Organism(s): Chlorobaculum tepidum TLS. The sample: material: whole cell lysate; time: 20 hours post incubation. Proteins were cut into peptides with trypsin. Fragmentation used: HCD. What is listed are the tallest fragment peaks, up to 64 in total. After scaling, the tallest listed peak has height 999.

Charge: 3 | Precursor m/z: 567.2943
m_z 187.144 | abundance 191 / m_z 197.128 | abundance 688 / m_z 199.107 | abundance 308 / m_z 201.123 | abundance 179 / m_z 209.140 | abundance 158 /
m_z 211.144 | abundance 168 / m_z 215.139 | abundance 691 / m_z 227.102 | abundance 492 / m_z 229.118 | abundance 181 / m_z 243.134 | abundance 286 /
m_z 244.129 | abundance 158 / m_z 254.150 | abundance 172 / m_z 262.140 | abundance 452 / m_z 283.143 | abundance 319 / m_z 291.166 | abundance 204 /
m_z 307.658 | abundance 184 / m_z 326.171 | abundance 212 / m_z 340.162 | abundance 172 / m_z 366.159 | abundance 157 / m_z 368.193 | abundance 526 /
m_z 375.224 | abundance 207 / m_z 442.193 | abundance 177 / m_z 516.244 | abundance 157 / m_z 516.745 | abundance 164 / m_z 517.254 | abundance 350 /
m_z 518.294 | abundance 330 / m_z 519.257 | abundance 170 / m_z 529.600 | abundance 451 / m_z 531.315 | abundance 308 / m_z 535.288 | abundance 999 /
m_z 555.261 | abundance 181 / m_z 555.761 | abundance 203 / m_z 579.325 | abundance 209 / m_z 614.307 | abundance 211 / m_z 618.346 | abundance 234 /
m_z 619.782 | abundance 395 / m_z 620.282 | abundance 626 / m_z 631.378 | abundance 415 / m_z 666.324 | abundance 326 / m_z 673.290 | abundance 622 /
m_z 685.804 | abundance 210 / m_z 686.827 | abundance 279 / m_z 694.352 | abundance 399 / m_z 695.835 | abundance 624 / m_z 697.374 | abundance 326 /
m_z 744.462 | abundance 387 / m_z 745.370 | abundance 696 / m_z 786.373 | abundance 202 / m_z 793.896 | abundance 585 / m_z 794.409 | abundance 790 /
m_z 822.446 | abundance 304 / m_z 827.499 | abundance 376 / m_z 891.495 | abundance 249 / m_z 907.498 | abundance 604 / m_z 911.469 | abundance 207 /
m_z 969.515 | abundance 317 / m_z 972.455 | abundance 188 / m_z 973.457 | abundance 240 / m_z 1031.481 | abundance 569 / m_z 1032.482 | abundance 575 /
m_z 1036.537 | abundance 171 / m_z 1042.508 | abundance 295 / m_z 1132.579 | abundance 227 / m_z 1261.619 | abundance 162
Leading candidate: LPVEEYFKDEFKR
Est. probability: 99%
Mass error: -0.4 ppm
Share of listed intensity explained: 20%
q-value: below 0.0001
Protein match: Small ribosomal subunit protein uS9 (rpsI, Q8KBK5)
Location: 32-44
Stretches of unproven order: E10-R13
Marked peaks:
ion	m/z
b2	211.144
y12+++	529.600
y4	579.325
y10-H2O++	686.827
y5	694.352
y10++	695.835
y11++	745.370
y12++	793.896
y6	822.446
y7	969.515
y8	1132.579
y9	1261.619